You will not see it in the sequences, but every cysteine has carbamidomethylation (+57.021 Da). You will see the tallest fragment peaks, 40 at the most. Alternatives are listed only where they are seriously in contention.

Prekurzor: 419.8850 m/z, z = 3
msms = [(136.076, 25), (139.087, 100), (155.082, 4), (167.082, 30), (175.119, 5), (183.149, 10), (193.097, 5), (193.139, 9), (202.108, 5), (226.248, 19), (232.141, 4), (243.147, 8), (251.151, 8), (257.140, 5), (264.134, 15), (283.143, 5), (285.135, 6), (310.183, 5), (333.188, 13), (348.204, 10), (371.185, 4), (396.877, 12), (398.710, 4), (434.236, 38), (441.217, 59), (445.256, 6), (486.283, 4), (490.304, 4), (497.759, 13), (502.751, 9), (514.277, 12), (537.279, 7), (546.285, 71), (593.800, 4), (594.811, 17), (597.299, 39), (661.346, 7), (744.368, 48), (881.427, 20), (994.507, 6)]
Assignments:
imm. Y 136.076
a2 139.087
b2 167.082
y1 175.119
y2 232.141
internal LH 251.151
internal HF-CO 257.140
b3 264.134
internal HF 285.135
y3 333.188
internal PLH 348.204
y10+++ 396.877
y4 434.236
y7++ 441.217
internal PPLH 445.256
a5 486.283
y8++ 497.759
b5 514.277
y9-H2O++ 537.279
y9++ 546.285
y10++ 594.811
y5 597.299
b6 661.346
y6 744.368
y7 881.427
y8 994.507
Match: S[Dehydrated]PPLHFYTTGR
Reliability: 0.90
Chemical formula: C59H84N16O15; Mass error: +2.4 ppm; Explained intensity: 86%; Bond coverage: 10 of 10; Order not fixed by the main ion series: none

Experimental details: Species: Arabidopsis thaliana. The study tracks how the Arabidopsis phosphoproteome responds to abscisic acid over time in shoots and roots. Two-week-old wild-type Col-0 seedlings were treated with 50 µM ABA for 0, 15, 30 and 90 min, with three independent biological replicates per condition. Sample details: strain: Col-0; genotype: wild type; material: shoot; treatment: abscisic acid (ABA); dose: 50 µM; time: 90 min; extract: phosphopeptide enrichment (HAMMOC). Digestion was done with trypsin. The mass spectrometer used was Q Exactive, with HCD as the fragmentation method.